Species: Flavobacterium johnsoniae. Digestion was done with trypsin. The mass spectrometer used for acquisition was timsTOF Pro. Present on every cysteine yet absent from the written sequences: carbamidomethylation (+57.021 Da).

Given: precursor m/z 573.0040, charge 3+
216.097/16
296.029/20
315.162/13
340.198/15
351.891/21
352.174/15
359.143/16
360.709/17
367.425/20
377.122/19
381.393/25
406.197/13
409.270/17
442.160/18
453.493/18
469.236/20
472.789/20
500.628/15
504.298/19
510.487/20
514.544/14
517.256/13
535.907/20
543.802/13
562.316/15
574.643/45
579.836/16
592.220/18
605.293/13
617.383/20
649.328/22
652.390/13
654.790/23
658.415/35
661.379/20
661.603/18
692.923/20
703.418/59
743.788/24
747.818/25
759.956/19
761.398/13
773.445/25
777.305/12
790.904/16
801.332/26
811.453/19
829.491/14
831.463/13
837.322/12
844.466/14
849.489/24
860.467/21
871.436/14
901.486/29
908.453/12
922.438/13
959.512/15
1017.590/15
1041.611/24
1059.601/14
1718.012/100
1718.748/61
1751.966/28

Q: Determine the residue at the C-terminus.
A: K = lysine.

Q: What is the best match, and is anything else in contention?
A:
1) AKPVHGIIGADVLLEGK (99%)

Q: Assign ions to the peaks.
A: y6+ (658.415), y7+ (773.445), y8+ (844.466), y9+ (901.486), y13++ (661.379), b7+ (703.418), b10++ (472.789), b11+ (1059.601), b12++ (579.836), b14++ (692.923), y3-H2O+ (315.162)